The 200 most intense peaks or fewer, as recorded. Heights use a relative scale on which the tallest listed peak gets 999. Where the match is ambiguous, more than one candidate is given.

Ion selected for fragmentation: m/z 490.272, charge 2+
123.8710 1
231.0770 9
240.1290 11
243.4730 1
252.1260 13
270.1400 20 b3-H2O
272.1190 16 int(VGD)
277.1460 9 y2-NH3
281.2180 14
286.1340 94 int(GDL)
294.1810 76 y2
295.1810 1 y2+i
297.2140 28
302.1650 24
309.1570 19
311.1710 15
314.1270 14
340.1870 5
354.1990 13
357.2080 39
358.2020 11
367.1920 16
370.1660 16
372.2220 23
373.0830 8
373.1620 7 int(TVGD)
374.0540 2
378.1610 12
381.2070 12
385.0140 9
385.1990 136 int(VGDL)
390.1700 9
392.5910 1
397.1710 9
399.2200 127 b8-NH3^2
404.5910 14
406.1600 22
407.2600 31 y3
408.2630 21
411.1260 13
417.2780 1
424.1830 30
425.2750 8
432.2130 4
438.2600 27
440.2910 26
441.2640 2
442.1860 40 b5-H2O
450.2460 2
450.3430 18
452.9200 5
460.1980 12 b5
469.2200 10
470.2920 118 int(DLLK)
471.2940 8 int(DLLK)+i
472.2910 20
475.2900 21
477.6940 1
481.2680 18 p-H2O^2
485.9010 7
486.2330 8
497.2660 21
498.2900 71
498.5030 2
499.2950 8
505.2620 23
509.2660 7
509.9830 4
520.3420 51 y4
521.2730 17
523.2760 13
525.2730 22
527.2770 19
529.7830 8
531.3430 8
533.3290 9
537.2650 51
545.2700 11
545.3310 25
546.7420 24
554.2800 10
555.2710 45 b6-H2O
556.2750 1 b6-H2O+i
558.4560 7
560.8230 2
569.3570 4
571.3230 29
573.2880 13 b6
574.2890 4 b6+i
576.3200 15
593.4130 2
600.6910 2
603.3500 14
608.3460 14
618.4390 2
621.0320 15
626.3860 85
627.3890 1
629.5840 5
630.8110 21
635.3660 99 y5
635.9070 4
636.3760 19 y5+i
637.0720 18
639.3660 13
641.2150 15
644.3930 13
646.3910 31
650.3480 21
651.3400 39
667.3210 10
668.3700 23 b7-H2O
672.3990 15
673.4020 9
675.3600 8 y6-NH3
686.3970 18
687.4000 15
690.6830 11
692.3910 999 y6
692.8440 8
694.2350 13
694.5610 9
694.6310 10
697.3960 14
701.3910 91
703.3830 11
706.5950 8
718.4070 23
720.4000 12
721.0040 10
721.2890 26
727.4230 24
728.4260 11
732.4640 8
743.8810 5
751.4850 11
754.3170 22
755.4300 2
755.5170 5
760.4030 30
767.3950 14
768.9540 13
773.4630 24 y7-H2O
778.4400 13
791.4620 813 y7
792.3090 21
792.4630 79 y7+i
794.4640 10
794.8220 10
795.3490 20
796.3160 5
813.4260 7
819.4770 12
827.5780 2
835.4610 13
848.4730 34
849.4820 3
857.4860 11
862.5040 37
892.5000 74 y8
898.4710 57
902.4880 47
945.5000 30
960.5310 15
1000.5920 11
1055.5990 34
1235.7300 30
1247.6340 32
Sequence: STVGDLLKF
Match confidence: very high
PTMs: none | Formula: C45H74N10O14 | From protein: Serine beta-lactamase-like protein LACTB, mitochondrial (LACTB, P83111) | Protein positions: 402-410 | Measured neutral mass: 978.529 Da

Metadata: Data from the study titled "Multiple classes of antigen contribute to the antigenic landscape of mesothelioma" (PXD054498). The sample was taken from Homo sapiens. Experimental condition: material: pleural effusion cells; clinical group: epithelioid malignant pleural mesothelioma; extract: HLA class I peptides (W6/32 immunoprecipitation). Note that the peptides were measured with no protease digestion. The instrument was Bruker Daltonics timsTOF series.